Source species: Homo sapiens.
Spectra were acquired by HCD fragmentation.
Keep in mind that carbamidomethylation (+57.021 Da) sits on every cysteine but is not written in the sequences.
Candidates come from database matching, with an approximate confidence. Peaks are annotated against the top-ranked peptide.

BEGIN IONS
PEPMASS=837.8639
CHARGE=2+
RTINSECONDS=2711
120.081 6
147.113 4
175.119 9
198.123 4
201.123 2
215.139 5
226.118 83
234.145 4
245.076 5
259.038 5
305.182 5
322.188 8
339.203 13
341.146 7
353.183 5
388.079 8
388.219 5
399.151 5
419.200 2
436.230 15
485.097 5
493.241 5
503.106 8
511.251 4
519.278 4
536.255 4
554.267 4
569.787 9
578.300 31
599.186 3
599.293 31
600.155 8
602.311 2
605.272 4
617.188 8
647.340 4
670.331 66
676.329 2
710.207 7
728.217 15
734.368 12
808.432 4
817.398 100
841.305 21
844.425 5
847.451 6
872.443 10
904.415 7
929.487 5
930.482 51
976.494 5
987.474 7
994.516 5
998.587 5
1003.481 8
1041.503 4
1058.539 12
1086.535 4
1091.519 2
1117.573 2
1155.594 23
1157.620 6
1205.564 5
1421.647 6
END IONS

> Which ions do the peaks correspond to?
{"175.119": "y1", "322.188": "y2", "436.230": "y3", "599.293": "y4", "670.331": "y5", "817.398": "y6", "930.482": "y7", "1058.539": "y8", "1155.594": "y9", "578.300": "y9++", "617.188": "b5", "419.200": "y3-NH3", "569.787": "y9-NH3++", "728.217": "b6-NH3", "841.305": "b7-NH3", "198.123": "internal-PQ-CO", "226.118": "internal-PQ", "245.076": "internal-DE", "339.203": "internal-PQL", "341.146": "internal-DPQ", "120.081": "F immonium"}

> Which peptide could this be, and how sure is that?
- CDEDPQLFAYNFR | 0.99